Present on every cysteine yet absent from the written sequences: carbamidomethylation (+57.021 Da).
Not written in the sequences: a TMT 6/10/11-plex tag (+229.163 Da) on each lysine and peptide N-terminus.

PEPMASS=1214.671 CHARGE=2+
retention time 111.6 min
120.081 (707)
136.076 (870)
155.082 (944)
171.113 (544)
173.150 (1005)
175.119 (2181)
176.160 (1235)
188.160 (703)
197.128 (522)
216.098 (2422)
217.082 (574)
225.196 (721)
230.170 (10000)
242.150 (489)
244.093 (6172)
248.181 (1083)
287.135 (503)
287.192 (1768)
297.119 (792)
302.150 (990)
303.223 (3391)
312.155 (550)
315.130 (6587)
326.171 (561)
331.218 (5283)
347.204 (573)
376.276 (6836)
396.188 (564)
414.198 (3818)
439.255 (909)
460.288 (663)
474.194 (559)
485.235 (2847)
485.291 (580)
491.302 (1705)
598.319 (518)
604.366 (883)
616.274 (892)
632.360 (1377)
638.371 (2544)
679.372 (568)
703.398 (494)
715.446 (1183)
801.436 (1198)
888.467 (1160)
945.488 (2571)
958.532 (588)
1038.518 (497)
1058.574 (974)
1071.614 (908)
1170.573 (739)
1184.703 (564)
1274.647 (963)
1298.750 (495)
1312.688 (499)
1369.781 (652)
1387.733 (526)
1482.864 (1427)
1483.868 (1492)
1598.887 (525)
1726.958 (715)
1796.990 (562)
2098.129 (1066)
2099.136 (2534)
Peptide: TPGFAGADLANLLNEAAILTAR, 0.99
Modifications: only the fixed ones
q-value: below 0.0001
From protein: ATP-dependent zinc metalloprotease FtsH (ftsH, Q31PP7)
Protein's organism: Synechococcus elongatus
What each peak is: 175.119 = y1, 347.204 = y3, 460.288 = y4, 715.446 = y7, 958.532 = y9, 1071.614 = y10, 1184.703 = y11, 1298.750 = y12, 1369.781 = y13, 1482.864 = y14, 1796.990 = y18, 2098.129 = y21, 331.218 = b1, 485.291 = b3, 632.360 = b4, 703.398 = b5, 303.223 = a1, 604.366 = a4, 244.093 = GAD internal, 297.119 = NEA-H2O internal, 302.150 = PGF internal, 315.130 = NEA internal, 414.198 = DLAN internal, 120.081 = immonium F, 230.170 = intact tag, 1483.868 = y14 isotope, 2099.136 = y21 isotope

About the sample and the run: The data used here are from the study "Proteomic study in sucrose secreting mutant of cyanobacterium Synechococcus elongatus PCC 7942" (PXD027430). Species sampled: Synechococcus elongatus PCC 7942 = FACHB-805. Conditions of this sample: strain: PCC 7942. Protease for the digest: trypsin. Note that the instrument was Q Exactive HF.